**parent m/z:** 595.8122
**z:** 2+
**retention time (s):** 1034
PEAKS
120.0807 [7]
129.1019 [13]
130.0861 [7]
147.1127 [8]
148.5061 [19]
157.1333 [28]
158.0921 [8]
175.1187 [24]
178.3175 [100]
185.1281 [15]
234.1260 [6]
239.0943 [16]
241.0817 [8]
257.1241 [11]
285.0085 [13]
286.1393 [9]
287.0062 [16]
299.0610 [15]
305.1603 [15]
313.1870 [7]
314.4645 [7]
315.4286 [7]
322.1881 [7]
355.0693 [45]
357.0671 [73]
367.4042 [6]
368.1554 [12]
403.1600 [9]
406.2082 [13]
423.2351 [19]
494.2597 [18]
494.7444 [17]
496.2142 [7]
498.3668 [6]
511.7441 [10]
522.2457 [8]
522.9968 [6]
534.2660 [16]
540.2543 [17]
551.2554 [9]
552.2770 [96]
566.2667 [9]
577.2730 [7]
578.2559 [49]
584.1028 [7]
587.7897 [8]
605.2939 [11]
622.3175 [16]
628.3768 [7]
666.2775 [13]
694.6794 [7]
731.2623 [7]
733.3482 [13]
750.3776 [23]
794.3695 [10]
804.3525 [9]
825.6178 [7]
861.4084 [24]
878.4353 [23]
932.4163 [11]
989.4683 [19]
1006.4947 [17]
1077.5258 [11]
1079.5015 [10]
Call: LAQQQQAFEK
How sure: 0.99
Competing matches: nothing close
PTMs: none
Bond coverage: 7 of 9
Fragment matches: 120.0807 immonium F, 129.1019 y1-18, 130.0861 y1-17, 147.1127 y1, 157.1333 a2, 185.1281 b2, 313.1870 b3, 423.2351 b4-18, 494.2597 y4, 494.7444 y8-18^2, 552.2770 b5-17, 605.2939 y5-17, 622.3175 y5, 733.3482 y6-17, 750.3776 y6, 861.4084 y7-17, 878.4353 y7, 989.4683 y8-17, 1006.4947 y8, 1077.5258 y9
Probably co-isolated: IGDIKGESMDK, charge 2, m/z 596.80; its peaks: 286.1393 b3, 666.2775 y6, 794.3695 y7, 1079.5015 y10

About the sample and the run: Experimental condition: organism: Homo sapiens; method: Orbitrap Fusion Lumos, trypsin digest, EThcD. Cleavage enzyme: trypsin. These are HCD spectra.